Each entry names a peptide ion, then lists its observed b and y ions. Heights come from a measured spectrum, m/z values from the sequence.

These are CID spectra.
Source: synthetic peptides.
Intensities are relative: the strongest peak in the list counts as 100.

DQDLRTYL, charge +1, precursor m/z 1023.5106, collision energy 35
359.120 = 1 "b3"
552.314 = 7 "y4"
628.305 = 4 "b5"
665.398 = 100 "y5"
729.353 = 2 "b6"
780.425 = 3 "y6"
892.416 = 3 "b7"
908.484 = 61 "y7"

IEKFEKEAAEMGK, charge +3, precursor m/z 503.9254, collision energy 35
147.113 = 3 "y1"
186.118 = 4 "b3(2+)"
204.134 = 5 "y2"
243.134 = 18 "b2"
259.652 = 2 "b4(2+)"
268.131 = 2 "y5(2+)"
303.649 = 2 "y6(2+)"
324.174 = 1 "b5(2+)"
335.175 = 22 "y3"
368.171 = 2 "y7(2+)"
371.229 = 5 "b3"
388.221 = 10 "b6(2+)"
432.218 = 11 "y8(2+)"
452.742 = 16 "b7(2+)"
464.217 = 13 "y4"
488.261 = 29 "b8(2+)"
496.740 = 3 "y9(2+)"
518.297 = 6 "b4"
523.779 = 5 "b9(2+)"
535.254 = 21 "y5"
570.274 = 36 "y10(2+)"
588.301 = 15 "b10(2+)"
606.292 = 39 "y6"
634.321 = 100 "y11(2+)"
647.340 = 16 "b5"
653.821 = 8 "b11(2+)"
682.332 = 12 "b12(2+)"
698.842 = 95 "y12(2+)"
735.334 = 26 "y7"
775.435 = 8 "b6"
863.429 = 6 "y8"
992.472 = 3 "y9"
1139.540 = 4 "y10"

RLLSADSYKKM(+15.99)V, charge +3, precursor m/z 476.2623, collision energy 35
265.122 = 4 "y2"
342.691 = 2 "y5(2+)"
372.206 = 2 "b7(2+)"
383.277 = 8 "b3"
386.207 = 57 "y6(2+)"
393.217 = 4 "y3"
443.721 = 100 "y7(2+)"
453.738 = 12 "b8(2+)"
470.309 = 29 "b4"
521.312 = 6 "y4"
541.346 = 8 "b5"
581.833 = 24 "b10(2+)"
635.839 = 4 "y11(2+)"
655.350 = 12 "b11(2+)"
656.373 = 45 "b6"
684.375 = 10 "y5"
743.405 = 4 "b7"
771.407 = 2 "y6"
906.468 = 4 "b8"

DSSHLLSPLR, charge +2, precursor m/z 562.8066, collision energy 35
175.119 = 3 "y1"
203.066 = 1 "b2"
270.624 = 2 "b5(2+)"
385.256 = 18 "y3"
418.261 = 38 "y7(2+)"
419.209 = 5 "b8(2+)"
427.157 = 22 "b4"
461.777 = 21 "y8(2+)"
472.288 = 72 "y4"
475.751 = 1 "b9(2+)"
505.293 = 53 "y9(2+)"
540.241 = 60 "b5"
585.372 = 100 "y5"
653.325 = 38 "b6"
698.456 = 51 "y6"
740.357 = 11 "b7"
835.515 = 4 "y7"
837.410 = 1 "b8"
922.547 = 4 "y8"
950.494 = 5 "b9"

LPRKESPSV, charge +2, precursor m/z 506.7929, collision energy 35
205.118 = 7 "y2"
211.144 = 1 "b2"
302.171 = 37 "y3"
356.211 = 4 "b6(2+)"
367.245 = 5 "b3"
389.203 = 18 "y4"
401.725 = 6 "y7(2+)"
404.737 = 40 "b7(2+)"
448.253 = 100 "b8(2+)"
450.251 = 58 "y8(2+)"
495.340 = 12 "b4"
624.383 = 30 "b5"
646.341 = 6 "y6"
711.415 = 52 "b6"
802.442 = 5 "y7"
808.468 = 4 "b7"
895.500 = 1 "b8"
899.495 = 7 "y8"

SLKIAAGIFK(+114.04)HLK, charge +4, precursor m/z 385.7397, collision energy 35
147.113 = 6 "y1"
199.132 = 11 "y3(2+)"
201.123 = 9 "b2"
257.173 = 9 "b5(2+)"
260.197 = 2 "y2"
292.692 = 8 "b6(2+)"
300.520 = 5 "y6(3+)"
320.200 = 16 "y4(2+)"
321.203 = 4 "b7(2+)"
329.218 = 3 "b3"
343.206 = 27 "y8(3+)"
366.885 = 28 "y9(3+)"
393.735 = 20 "y5(2+)"
397.256 = 2 "y3"
404.580 = 3 "y10(3+)"
427.587 = 2 "b11(3+)"
442.302 = 7 "b4"
447.278 = 100 "y11(3+)"
450.277 = 16 "y6(2+)"
451.279 = 2 "b9(2+)"
465.282 = 2 "b12(3+)"
478.787 = 67 "y7(2+)"
484.973 = 19 "y12(3+)"
513.340 = 17 "b5"
514.306 = 68 "y8(2+)"
549.825 = 14 "y9(2+)"
584.377 = 5 "b6"
606.367 = 4 "y10(2+)"
639.394 = 2 "y4"
641.398 = 6 "b7"
786.462 = 2 "y5"

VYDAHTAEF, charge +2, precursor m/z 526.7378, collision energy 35
166.086 = 26 "y1"
263.139 = 20 "b2"
293.635 = 5 "b5(2+)"
295.129 = 4 "y2"
338.158 = 1 "y6(2+)"
344.158 = 3 "b6(2+)"
366.166 = 3 "y3"
378.166 = 7 "b3"
379.677 = 13 "b7(2+)"
444.198 = 35 "b8(2+)"
449.203 = 63 "b4"
467.214 = 8 "y4"
477.204 = 18 "y8(2+)"
604.273 = 7 "y5"
675.310 = 13 "y6"
687.310 = 5 "b6"
758.347 = 21 "b7"
790.337 = 72 "y7"
887.389 = 100 "b8"
953.400 = 7 "y8"

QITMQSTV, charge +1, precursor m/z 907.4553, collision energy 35
343.198 = 13 "b3"
434.225 = 35 "y4"
474.238 = 33 "b4"
565.265 = 35 "y5"
602.297 = 100 "b5"
666.313 = 71 "y6"
689.329 = 60 "b6"
779.397 = 2 "y7"
790.376 = 98 "b7"

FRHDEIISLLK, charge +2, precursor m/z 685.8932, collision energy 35
260.197 = 4 "y2"
287.202 = 5 "y5(2+)"
304.177 = 5 "b2"
343.156 = 2 "b5(2+)"
373.281 = 6 "y3"
399.698 = 7 "b6(2+)"
408.265 = 1 "y7(2+)"
441.236 = 7 "b3"
456.240 = 7 "b7(2+)"
460.313 = 13 "y4"
465.779 = 1 "y8(2+)"
499.756 = 29 "b8(2+)"
534.308 = 3 "y9(2+)"
556.263 = 100 "b4"
573.397 = 10 "y5"
612.359 = 2 "y10(2+)"
612.840 = 16 "b10(2+)"
798.389 = 12 "b6"
815.524 = 12 "y7"
911.473 = 19 "b7"
930.551 = 4 "y8"
998.505 = 6 "b8"
1067.609 = 9 "y9"
1111.589 = 35 "b9"
1223.711 = 2 "y10"
1224.674 = 23 "b10"

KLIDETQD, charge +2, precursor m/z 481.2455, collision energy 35
242.186 = 12 "b2"
262.103 = 14 "y2"
350.697 = 5 "b6(2+)"
355.270 = 72 "b3"
363.151 = 46 "y3"
414.727 = 63 "b7(2+)"
470.297 = 22 "b4"
492.194 = 5 "y4"
599.340 = 57 "b5"
607.221 = 52 "y5"
700.388 = 35 "b6"
720.305 = 5 "y6"
828.446 = 100 "b7"

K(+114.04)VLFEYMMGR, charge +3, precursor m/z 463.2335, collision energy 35
175.119 = 2 "y1"
182.094 = 2 "y3(2+)"
232.140 = 25 "y2"
247.614 = 19 "y4(2+)"
301.687 = 3 "b4(2+)"
329.146 = 61 "y5(2+)"
342.214 = 6 "b2"
363.181 = 100 "y3"
366.208 = 24 "b5(2+)"
393.667 = 4 "y6(2+)"
447.740 = 75 "b6(2+)"
455.298 = 14 "b3"
494.221 = 66 "y4"
513.260 = 70 "b7(2+)"
523.744 = 5 "y8(2+)"
573.278 = 8 "y9(2+)"
578.780 = 28 "b8(2+)"
602.366 = 10 "b4"
607.291 = 3 "b9(2+)"
657.285 = 33 "y5"
731.409 = 39 "b5"
786.327 = 2 "y6"
894.472 = 19 "b6"
1025.512 = 3 "b7"

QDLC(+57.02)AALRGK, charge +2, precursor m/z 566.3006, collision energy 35
357.177 = 25 "b3"
360.235 = 25 "y3"
444.758 = 100 "y8(2+)"
473.319 = 25 "y4"
493.248 = 38 "b9(2+)"
544.357 = 38 "y5"
615.394 = 38 "y6"
775.424 = 38 "y7"
888.508 = 38 "y8"